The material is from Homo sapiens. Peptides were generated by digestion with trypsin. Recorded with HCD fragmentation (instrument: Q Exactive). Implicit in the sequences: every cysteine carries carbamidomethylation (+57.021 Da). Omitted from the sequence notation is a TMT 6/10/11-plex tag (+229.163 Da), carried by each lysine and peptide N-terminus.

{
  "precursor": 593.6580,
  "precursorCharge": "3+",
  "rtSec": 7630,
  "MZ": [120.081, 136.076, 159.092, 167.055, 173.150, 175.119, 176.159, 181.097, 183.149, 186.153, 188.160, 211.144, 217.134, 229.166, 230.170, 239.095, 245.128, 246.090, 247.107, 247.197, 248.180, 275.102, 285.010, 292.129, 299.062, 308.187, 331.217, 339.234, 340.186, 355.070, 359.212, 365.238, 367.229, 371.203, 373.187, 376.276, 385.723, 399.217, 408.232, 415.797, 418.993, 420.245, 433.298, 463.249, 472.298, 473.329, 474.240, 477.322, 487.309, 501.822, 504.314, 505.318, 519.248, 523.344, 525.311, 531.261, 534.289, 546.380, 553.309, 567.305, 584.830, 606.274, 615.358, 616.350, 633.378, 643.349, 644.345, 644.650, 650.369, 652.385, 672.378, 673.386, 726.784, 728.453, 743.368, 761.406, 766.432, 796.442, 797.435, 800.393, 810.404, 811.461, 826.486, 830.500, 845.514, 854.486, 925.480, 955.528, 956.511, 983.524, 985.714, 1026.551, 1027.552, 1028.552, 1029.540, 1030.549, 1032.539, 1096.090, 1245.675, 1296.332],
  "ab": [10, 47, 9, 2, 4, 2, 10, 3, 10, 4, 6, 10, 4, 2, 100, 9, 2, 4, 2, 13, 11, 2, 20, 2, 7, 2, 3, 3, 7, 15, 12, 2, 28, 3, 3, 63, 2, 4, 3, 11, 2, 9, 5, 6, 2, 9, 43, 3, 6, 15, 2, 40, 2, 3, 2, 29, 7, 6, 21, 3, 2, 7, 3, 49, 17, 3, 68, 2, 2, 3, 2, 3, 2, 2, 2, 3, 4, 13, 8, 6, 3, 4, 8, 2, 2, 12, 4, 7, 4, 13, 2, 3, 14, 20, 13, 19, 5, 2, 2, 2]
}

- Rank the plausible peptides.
    EN[Deamidated]GLPLEYQEK	99%

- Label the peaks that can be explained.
  136.076  imm Y
183.149  int. LP-CO
211.144  int. LP
230.170  cleaved tag
292.129  int. YQ
308.187  y3-H2O^2
331.217  a1
340.186  int. PLE
359.212  b1
376.276  y1
463.249  y5^2
474.240  b2
487.309  y2-H2O
505.318  y2
531.261  b3
616.350  y3-NH3
633.378  y3
644.345  b4
796.442  y4
826.486  a6
854.486  b6
925.480  y5
955.528  a7
983.524  b7

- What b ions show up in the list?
  b1, b2, b3, b4, b6 and b7.

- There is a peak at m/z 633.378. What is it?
  You are looking at y3 at m/z 633.378, which corresponds to the last 3 residues (QEK), charge 1+.